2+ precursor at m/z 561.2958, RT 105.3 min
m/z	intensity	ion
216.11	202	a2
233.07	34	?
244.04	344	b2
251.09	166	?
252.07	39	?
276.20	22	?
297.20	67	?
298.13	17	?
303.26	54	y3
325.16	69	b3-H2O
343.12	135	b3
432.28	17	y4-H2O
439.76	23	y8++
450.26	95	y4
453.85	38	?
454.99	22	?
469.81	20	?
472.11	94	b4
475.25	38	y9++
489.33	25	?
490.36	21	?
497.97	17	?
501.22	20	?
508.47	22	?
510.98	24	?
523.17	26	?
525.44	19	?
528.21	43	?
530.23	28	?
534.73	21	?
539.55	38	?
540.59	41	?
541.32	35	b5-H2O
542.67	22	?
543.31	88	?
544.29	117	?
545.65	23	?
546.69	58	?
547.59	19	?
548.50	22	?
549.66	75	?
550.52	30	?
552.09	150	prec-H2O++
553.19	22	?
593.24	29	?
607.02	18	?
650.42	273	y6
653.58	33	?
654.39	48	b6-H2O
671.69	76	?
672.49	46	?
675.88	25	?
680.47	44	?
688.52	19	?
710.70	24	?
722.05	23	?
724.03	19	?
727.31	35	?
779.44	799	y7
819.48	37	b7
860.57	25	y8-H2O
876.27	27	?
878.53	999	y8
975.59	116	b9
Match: [Carbamidomethyl]-DAVESIFGVK - high
Modified residues: carbamidomethylation on the N-terminus | Mass error: +0.5 ppm | Explained intensity: 68% | Bond coverage: 7 of 9 | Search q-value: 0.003 | Taxon: Bacillus subtilis | Observed mass: 1120.577 Da | Residues the ladder does not order: S5-I6, G8-V9

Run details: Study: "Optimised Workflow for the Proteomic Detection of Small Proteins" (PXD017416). Origin (species): Bacillus subtilis subsp. subtilis str. 168. Protease: trypsin. MS2 fragmentation method: CID. Fragment m/z values are accurate only to about 0.5.